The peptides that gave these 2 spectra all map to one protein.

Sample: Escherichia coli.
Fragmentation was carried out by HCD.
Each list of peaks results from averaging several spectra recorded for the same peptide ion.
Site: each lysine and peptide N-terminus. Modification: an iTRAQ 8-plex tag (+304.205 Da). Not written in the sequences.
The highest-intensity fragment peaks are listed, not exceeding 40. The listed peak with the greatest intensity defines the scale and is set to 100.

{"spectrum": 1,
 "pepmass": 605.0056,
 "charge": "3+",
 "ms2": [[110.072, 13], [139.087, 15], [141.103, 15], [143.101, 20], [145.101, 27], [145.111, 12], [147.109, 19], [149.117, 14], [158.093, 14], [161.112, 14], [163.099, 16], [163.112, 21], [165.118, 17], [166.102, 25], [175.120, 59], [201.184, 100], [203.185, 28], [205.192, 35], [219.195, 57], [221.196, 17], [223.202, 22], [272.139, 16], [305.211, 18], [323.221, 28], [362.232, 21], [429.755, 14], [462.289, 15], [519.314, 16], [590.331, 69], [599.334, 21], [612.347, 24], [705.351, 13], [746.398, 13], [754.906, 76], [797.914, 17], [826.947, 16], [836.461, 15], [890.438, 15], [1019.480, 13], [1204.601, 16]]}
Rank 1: GKENADSTLNR
ID confidence: high, 99%
Peak annotations: 175.120 y1; 590.331 y5; 705.351 y6; 890.438 y8; 1019.480 y9; 362.232 b1; 462.289 b3(2+); 519.314 b4(2+); 612.347 b6(2+); 158.093 y1-NH3; 272.139 y2-NH3; 599.334 precursor-NH3(3+); 305.211 intact tag

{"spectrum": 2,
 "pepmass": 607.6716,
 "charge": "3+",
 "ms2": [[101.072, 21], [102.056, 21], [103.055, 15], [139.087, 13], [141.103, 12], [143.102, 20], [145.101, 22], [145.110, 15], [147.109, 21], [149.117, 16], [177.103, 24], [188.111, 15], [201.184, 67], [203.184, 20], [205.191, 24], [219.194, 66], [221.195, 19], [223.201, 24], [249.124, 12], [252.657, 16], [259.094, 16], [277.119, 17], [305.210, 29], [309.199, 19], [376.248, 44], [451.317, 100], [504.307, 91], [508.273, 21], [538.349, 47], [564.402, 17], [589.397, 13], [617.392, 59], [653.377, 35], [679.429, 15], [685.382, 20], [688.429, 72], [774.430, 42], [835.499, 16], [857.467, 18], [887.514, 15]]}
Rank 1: AQLAFEGFDSK
ID confidence: high, 99%
Peak annotations: 451.317 y1; 538.349 y2; 653.377 y3; 857.467 y5; 376.248 b1; 504.307 b2; 617.392 b3; 688.429 b4; 835.499 b5; 589.397 a3; 249.124 int(FE-CO); 277.119 int(FE); 101.072 imm(Q); 102.056 imm(E); 305.210 intact tag

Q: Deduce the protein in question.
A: Cell division protein FtsN (ftsN, P29131).

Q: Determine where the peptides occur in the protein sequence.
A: AQLAFEGFDSK (266-276), GKENADSTLNR (293-303).

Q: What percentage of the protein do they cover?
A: Covered residues: 22/319 (7%).